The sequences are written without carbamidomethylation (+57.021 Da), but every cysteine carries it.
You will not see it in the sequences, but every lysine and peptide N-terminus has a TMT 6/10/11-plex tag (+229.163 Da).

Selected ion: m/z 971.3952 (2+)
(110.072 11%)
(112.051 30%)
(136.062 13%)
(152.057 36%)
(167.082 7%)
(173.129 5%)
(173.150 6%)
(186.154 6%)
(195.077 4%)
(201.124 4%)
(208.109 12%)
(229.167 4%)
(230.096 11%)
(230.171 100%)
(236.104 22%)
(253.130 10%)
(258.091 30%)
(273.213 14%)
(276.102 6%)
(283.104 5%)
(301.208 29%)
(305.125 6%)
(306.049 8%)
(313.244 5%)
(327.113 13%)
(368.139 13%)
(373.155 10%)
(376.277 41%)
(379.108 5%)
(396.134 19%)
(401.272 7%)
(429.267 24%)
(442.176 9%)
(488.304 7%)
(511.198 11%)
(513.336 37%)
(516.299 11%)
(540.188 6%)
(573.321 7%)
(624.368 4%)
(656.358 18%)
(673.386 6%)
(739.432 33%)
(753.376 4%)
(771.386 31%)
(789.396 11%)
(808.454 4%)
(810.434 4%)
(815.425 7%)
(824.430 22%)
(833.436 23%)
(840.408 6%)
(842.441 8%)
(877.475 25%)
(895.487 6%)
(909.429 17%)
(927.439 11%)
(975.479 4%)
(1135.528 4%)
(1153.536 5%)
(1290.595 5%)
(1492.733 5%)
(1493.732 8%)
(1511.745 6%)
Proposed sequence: AQSGT[+79.9663]DS[+79.9663]S[+79.9663]PEHK
Confidence: 99%
Alternatives: n/a
PTMs: phosphorylation on T5, phosphorylation on S7 and phosphorylation on S8
Monoisotopic mass: 1940.7725 Da
Error: +1.7 ppm
Explained intensity: 43%
Protein match: Serine/arginine repetitive matrix protein 2 (Srrm2, Q8BTI8)
Protein's organism: Mus musculus
Measured neutral mass: 1940.776 Da
Residues whose order the peaks leave open: T5-S8, P9-E10
Assigned peaks: {"immonium H": 110.072, "cleaved tag": 230.171, "a1": 273.213, "b1": 301.208, "y1": 376.277, "a2": 401.272, "b2": 429.267, "a3": 488.304, "y2": 513.336, "b3": 516.299, "b4": 573.321, "y3-H2O": 624.368, "b5-H3PO4": 656.358, "y4": 739.432, "b6-H3PO4": 771.386, "y5-H3PO4": 808.454}

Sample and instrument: The sample comes from Mus musculus. Sample conditions: strain: C57BL/6J; material: pancreatic islets.